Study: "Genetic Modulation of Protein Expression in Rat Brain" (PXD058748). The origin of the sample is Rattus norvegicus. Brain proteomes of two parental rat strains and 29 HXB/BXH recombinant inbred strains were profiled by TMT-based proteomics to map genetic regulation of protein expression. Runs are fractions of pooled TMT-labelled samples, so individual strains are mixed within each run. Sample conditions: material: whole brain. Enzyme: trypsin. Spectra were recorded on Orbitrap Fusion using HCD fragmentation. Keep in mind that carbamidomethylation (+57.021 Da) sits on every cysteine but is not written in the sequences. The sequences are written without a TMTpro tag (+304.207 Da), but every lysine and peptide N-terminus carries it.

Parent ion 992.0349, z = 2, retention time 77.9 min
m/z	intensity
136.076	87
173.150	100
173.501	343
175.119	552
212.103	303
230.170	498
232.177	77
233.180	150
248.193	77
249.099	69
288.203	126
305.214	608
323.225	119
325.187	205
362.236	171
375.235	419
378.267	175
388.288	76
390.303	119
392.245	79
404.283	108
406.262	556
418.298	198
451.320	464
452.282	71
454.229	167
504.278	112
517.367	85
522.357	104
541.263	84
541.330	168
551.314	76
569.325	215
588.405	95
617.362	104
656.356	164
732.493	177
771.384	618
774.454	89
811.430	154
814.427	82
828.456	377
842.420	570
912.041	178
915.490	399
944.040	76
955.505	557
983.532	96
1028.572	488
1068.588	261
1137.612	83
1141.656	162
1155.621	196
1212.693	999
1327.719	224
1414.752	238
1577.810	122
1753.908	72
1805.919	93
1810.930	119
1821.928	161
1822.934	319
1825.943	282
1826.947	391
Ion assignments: y1 175.119, y2 288.203, y3 375.235, y4 504.278, y5 617.362, y7 828.456, y8 915.490, y9 1028.572, y10 1141.656, y11 1212.693, y12 1327.719, y13 1414.752, y14 1577.810, b1 406.262, b2 569.325, b3 656.356, b4 771.384, b5 842.420, b6 955.505, b7 1068.588, b8 1155.621, y7-NH3 811.430, b2-H2O 551.314, b8-H2O 1137.612, a1 378.267, a2 541.330, a5 814.427, p-NH3^2 983.532, int. PN 212.103, int. PNL 325.187, int. PNLE 454.229, int. PNLES 541.263, Y immonium 136.076, cleaved tag 305.214
Proposed peptide: TYSDAIISPNLESIR
Certainty: near certain, 99%
Elemental formula: C81[13C]7H144N20[15N]2O29
Calculated monoisotopic mass: 1982.0645 Da
Mass error: -4.7 ppm
Intensity explained: 66%
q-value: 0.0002
Precursor neutral mass: 1982.055 Da